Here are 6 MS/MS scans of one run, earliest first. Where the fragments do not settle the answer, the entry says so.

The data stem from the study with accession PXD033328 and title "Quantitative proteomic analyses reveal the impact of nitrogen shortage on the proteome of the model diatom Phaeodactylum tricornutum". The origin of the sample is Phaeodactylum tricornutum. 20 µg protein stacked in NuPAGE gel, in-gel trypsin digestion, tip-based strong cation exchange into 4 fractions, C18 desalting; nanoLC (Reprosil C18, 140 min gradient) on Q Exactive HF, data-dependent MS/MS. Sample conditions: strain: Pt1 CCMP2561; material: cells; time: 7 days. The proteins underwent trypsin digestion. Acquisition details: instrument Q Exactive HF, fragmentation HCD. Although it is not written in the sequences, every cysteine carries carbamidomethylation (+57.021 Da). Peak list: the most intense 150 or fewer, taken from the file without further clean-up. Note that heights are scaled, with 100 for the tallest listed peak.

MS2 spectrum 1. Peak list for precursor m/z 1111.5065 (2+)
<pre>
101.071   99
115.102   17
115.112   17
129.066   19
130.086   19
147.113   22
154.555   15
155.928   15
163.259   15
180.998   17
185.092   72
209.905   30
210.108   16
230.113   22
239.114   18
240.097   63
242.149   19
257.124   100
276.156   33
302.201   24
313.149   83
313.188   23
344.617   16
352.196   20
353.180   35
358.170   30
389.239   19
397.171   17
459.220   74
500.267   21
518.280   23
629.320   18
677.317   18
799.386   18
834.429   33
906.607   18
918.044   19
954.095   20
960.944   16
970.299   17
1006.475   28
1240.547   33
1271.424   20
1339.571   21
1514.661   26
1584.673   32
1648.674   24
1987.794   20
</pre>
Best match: TTQQLASSYSM[Oxidation]GDSTQELEK isolated at M+2 - fairly confident, 90%
Monoisotopic mass: 2218.9900 Da
Explained intensity: 46%
Observed mass: 2220.998 Da (M+2 peak)
Peak annotations: 101.071 immonium Q | 130.086 y1-NH3 | 147.113 y1 | 185.092 b2-H2O | 276.156 y2 | 313.149 b3-H2O | 313.188 internal-QLA | 389.239 y3 | 459.220 b4 | 500.267 y4-H2O | 518.280 y4 | 629.320 y5-NH3 | 799.386 b8-H2O | 834.429 y7 | 1006.475 y9 | 1240.547 y11 | 1648.674 y15

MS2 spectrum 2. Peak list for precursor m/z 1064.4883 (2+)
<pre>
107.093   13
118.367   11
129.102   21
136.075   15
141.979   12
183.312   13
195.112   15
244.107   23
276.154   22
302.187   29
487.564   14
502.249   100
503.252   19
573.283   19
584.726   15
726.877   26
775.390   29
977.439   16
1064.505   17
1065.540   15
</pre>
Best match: GWSQAM[Oxidation]TYEQIDKAPEEK isolated at M+1 - tentative, 60%
Observed mass: 2126.962 Da (M+1 peak)
Peak annotations: 129.102 y1-H2O | 136.075 immonium Y | 244.107 b2 | 276.154 y2 | 502.249 y4 | 503.252 y4 iso1 | 573.283 y5

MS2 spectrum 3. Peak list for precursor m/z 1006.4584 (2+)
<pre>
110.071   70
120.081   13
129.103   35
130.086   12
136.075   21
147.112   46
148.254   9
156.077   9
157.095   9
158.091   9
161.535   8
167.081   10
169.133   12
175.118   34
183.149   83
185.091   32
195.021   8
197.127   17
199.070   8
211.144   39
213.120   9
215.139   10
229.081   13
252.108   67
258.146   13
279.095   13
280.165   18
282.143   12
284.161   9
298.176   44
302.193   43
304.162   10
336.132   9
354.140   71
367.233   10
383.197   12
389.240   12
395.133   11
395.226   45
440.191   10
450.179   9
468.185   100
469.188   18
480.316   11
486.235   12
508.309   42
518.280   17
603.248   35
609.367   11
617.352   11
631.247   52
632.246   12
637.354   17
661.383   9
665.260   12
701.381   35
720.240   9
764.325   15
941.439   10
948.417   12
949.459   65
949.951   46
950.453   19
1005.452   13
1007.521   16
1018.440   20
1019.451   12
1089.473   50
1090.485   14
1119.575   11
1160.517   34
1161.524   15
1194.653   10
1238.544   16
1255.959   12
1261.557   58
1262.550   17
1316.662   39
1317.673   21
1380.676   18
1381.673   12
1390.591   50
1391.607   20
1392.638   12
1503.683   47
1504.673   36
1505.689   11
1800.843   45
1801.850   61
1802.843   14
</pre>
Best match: TDHNYPTGFM[Oxidation]DVVELEK isolated at M+1 - fairly confident, 90%
Monoisotopic mass: 2009.9041 Da
Explained intensity: 27%
Observed mass: 2010.902 Da (M+1 peak)
Peak annotations: 110.071 immonium H | 120.081 immonium F | 129.103 y1-H2O | 130.086 y1-NH3 | 136.075 immonium Y | 147.112 y1 | 199.070 b2-H2O | 258.146 y2-H2O | 336.132 b3-H2O | 354.140 b3 | 389.240 y3 | 440.191 a4 | 450.179 b4-H2O | 468.185 b4 | 469.188 b4 iso1 | 518.280 y4 | 617.352 y5 | 631.247 b5 | 632.246 b5 iso1 | 665.260 internal-PTGFM[Oxidation]D | 1380.676 y12 | 1381.673 y12 iso1

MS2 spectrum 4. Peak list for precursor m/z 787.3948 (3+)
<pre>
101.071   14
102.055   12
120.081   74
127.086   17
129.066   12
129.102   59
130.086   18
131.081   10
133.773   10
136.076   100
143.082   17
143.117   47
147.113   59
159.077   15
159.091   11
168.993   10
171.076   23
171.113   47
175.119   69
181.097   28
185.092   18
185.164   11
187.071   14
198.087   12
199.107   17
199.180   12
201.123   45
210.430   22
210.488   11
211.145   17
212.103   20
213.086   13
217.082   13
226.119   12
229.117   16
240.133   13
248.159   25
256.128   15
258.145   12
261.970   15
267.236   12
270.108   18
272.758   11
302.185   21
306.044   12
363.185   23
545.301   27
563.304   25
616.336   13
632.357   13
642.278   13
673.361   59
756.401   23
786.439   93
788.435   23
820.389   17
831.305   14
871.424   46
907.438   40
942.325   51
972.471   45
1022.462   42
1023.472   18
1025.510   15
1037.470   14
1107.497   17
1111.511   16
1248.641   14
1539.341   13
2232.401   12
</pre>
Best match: GSISGPNGVNVELLDGGTESIDTK isolated at M+1 - leaning, 80%; alternatively GSISGPN[Deamidated]GVNVELLDGGTESIDTK - doubtful, 5%
Observed mass: 2359.163 Da (M+1 peak)
Peak annotations (top candidate): 102.055 immonium E | 129.102 y1-H2O | 130.086 y1-NH3 | 147.113 y1 | 240.133 b3-H2O | 248.159 y2 | 258.145 b3 | 363.185 y3 | 563.304 y5 | 907.438 y9 | 1022.462 y10 | 1023.472 y10 iso1 | 1248.641 y12

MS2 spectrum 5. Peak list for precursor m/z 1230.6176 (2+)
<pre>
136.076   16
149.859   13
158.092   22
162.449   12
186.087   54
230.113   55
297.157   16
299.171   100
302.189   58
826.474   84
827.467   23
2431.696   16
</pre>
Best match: NAILAN[Deamidated]GYEIEDITDPAQIAQAK isolated at M+1 - tentative, 55%
Observed mass: 2459.221 Da (M+1 peak)
Peak annotations: 136.076 immonium Y | 158.092 a2 | 186.087 b2 | 297.157 internal-PAQ | 299.171 b3 | 826.474 y8

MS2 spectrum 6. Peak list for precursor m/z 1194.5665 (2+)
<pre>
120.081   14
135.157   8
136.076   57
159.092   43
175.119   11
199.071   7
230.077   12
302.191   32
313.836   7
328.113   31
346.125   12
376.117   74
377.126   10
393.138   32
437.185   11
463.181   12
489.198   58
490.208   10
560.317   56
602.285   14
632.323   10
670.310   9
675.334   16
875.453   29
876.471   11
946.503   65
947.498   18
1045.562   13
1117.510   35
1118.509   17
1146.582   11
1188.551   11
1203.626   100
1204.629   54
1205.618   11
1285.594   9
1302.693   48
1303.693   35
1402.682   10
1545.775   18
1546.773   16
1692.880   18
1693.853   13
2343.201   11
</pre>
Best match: EESYWFNEVGTVATVDQSGIR isolated at M+1 - confident, 99%
Monoisotopic mass: 2386.1077 Da
Explained intensity: 59%
Observed mass: 2387.118 Da (M+1 peak)
Peak annotations: 120.081 immonium F | 136.076 immonium Y | 159.092 immonium W | 175.119 y1 | 328.113 b3-H2O | 346.125 b3 | 560.317 y5 | 675.334 y6 | 875.453 y8 | 946.503 y9 | 947.498 y9 iso1 | 1045.562 y10 | 1203.626 y12 | 1204.629 y12 iso1 | 1302.693 y13 | 1303.693 y13 iso1 | 1545.775 y15 | 1546.773 y15 iso1 | 1692.880 y16